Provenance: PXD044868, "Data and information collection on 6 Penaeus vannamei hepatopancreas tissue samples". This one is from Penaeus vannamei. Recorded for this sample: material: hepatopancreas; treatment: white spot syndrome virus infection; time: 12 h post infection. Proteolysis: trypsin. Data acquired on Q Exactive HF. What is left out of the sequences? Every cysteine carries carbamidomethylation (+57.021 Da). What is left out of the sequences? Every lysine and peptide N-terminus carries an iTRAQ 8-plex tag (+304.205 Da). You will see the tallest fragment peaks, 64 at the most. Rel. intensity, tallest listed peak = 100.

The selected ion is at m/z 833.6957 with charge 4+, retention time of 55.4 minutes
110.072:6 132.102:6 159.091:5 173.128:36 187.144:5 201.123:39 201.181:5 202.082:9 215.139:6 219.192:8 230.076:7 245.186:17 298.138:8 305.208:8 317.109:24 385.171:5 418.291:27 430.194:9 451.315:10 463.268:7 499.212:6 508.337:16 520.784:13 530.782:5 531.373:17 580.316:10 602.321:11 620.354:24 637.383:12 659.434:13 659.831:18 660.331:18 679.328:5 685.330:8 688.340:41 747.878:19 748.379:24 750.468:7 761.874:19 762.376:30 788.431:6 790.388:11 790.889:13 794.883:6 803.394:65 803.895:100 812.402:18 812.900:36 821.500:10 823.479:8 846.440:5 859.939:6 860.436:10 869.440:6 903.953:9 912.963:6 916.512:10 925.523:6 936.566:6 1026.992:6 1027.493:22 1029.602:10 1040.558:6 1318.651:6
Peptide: DSLPPYTVEELTFAGVSVDSVAIEGK, 0.60; or something else, 0.40
Measured neutral mass: 3330.754 Da
Annotated peaks:
b(3) 620.354
y(2) 508.337
y(3) 637.383
y(5) 821.500
y(1) 451.315
y(4) 750.468